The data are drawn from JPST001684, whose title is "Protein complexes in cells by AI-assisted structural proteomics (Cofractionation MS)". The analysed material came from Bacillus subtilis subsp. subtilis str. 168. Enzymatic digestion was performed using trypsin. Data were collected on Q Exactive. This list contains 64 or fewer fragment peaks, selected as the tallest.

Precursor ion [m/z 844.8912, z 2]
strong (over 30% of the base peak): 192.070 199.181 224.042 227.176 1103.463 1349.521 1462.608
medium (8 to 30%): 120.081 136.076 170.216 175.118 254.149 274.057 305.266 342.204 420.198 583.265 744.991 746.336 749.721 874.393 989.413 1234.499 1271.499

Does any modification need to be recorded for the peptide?
Modifications to report: none.

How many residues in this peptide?
A total of 13 residues.

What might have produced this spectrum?
ILLDMNDQYYNMR
Match probability: 0.99
Also possible: none

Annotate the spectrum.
[(136.076, "imm(Y)"), (175.118, "y1"), (199.181, "a2"), (227.176, "b2"), (342.204, "internal-LLD"), (420.198, "y3"), (583.265, "y4"), (746.336, "y5"), (874.393, "y6"), (989.413, "y7"), (1103.463, "y8"), (1234.499, "y9"), (1349.521, "y10"), (1462.608, "y11")]

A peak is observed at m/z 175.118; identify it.
m/z: 175.118 | Ion: y1 | Description: the last residue (R), charge 1+

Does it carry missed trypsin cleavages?
Count: 0.

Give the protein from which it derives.
Peptidase T (pepT, P55179), residues 313 to 325.